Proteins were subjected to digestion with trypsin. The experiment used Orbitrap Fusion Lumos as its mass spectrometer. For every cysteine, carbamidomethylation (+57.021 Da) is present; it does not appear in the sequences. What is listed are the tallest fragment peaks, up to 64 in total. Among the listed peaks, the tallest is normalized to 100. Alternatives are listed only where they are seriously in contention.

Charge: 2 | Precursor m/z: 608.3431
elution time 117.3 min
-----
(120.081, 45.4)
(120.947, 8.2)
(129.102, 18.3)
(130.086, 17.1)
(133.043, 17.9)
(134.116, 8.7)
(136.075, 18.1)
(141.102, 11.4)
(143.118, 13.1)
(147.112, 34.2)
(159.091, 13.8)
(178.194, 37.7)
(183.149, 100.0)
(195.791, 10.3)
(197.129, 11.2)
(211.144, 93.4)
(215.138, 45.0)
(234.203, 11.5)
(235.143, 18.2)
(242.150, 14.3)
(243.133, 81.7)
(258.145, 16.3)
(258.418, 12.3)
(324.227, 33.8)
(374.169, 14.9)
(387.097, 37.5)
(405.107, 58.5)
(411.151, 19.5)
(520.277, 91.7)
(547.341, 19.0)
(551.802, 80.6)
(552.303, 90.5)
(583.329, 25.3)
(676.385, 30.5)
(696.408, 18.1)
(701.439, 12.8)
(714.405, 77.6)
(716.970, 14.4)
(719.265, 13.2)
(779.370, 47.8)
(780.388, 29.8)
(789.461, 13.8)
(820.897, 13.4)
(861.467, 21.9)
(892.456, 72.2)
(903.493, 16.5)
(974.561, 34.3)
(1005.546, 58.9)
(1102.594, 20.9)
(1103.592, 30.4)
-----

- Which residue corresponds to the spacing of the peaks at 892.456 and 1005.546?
  Gap: 113.090 | Match: leucine or isoleucine (L/I) | Residue mass: 113.084

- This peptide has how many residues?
  10 residues long.

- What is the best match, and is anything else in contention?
  IPLLCVPFEK
Estimated probability: 99%
Close rivals: none

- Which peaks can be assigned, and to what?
  imm. F 120.08
y1-H2O+ 129.10
y1-NH3+ 130.09
imm. C(cam) 133.04
y1+ 147.11
a2+ 183.15
int VP 197.13
b2+ 211.14
y2-H2O+ 258.15
b3+ 324.23
int PFE 374.17
y4+ 520.28
y9++ 551.80
y9++ M+1 552.30
int PLLCV 583.33
b6+ 696.41
y6+ 779.37
y7+ 892.46
y8+ 1005.55
y9+ 1102.59

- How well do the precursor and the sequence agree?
  The calculated value is m/z 608.3439, and the resulting error is -1.4 ppm.